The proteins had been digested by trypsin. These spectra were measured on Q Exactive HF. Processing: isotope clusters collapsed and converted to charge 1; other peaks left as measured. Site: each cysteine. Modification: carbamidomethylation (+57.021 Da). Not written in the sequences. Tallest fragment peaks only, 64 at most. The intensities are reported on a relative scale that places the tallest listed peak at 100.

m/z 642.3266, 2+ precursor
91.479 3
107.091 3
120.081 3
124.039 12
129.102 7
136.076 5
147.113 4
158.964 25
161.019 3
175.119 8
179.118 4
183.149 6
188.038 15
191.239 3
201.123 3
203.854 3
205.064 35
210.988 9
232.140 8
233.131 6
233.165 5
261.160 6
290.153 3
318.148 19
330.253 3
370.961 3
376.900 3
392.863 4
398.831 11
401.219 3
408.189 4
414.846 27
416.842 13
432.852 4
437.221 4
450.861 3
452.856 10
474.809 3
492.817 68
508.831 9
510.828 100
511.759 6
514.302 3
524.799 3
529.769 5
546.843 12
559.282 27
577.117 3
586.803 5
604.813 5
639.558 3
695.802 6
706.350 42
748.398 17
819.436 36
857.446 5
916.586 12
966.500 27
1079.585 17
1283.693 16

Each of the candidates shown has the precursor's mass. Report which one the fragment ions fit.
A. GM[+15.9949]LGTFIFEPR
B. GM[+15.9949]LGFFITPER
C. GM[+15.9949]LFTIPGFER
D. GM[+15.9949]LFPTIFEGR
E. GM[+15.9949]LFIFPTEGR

Best fit: E

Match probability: 0.99
Interpreted peaks: y1 175.119, y2 232.140, y5 559.282, y6 706.350, y7 819.436, y8 966.500, y9 1079.585, b2 205.064, b3 318.148, y7-H2O++ 401.219, y10-H2O++ 604.813, b5-CH4SO 514.302, a3 290.153, imm. F 120.081